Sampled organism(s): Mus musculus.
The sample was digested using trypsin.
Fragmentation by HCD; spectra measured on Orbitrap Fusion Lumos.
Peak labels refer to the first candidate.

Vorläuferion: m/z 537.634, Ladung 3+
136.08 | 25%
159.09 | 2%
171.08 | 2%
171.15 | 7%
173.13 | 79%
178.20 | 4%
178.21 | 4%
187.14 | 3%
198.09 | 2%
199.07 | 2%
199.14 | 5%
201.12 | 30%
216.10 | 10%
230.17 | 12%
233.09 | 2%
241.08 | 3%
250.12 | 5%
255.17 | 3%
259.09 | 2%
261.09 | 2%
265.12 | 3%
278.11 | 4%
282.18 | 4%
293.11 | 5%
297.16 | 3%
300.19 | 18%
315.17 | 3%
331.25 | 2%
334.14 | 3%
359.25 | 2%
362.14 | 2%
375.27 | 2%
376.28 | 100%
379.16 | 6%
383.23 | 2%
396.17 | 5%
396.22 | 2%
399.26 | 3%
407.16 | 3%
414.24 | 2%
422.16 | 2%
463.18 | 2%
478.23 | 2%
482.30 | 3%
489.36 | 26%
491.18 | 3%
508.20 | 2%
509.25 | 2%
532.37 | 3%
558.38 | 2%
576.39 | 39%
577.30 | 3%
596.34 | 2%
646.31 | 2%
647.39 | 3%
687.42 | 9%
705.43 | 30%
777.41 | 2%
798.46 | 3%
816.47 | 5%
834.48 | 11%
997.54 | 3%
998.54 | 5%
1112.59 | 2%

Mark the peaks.
y(1) +K[TMT6plex] at 376.28 | y(2) +I at 489.36 | y(3) +S at 576.39 | y(4) +E at 705.43 | y(5) +E at 834.48 | y(6) +Y at 997.54 | b(2) +SI at 201.12 | b(3) +V at 300.19 | b(4) +V at 399.26 | b(7) +TNY at 777.41 | y(1)-NH3 at 359.25 | y(3)-H2O at 558.38 | y(4)-H2O at 687.42 | y(5)-H2O at 816.47 | b(3)-H2O at 282.18 | b(5)-H2O at 482.30 | b(6)-H2O at 596.34 | a(2) at 173.13 | int. VV-CO at 171.15 | int. TN-H2O at 198.09 | int. VV at 199.14 | int. TN at 216.10 | int. EE-H2O at 241.08 | int. NY-CO at 250.12 | int. EE at 259.09 | int. YE-CO at 265.12 | int. NY at 278.11 | int. YE at 293.11 | int. VTN-H2O at 297.16 | int. VTN at 315.17 | int. TNY at 379.16 | int. NYE at 407.16 | int. VVTN at 414.24 | int. YEE at 422.16 | int. VTNY at 478.23 | int. TNYE at 508.20 | Imm-Y at 136.08 | whole tag at 230.17

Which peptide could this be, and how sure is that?
SIVVTNYEESIK[TMT6plex]
Conf.: almost certain

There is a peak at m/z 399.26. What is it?
The peak at m/z 399.26 is the ion b(4), which here means the first 4 residues (SIVV), charge 1+.

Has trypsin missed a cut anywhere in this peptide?
None.